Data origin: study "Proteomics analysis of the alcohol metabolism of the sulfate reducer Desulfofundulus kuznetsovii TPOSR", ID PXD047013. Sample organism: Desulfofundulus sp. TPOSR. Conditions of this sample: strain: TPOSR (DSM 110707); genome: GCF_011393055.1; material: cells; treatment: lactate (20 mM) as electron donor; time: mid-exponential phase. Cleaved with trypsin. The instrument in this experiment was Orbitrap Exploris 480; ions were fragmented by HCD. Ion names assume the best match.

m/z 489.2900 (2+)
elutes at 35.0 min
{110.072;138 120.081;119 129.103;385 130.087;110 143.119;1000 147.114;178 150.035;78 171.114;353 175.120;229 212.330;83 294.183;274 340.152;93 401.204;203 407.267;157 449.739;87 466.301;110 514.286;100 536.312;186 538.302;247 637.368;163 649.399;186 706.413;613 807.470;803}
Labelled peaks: imm(F) = 120.081 | y1-H2O = 129.103 | y1-NH3 = 130.087 | a2 = 143.119 | y1 = 147.114 | b2 = 171.114 | y2 = 294.183 | internal TGLE = 401.204 | y3 = 407.267 | y4 = 536.312 | y5 = 649.399 | y6 = 706.413 | y7 = 807.470
First choice: GLTGLEIFK
Estimated probability: 99%
Calculated monoisotopic mass: 976.5593 Da | Explained intensity: 77% | Cleavages seen: 7 of 8 | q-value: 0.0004 | Measured neutral mass: 976.565 Da | Residues the ladder does not order: G1-L2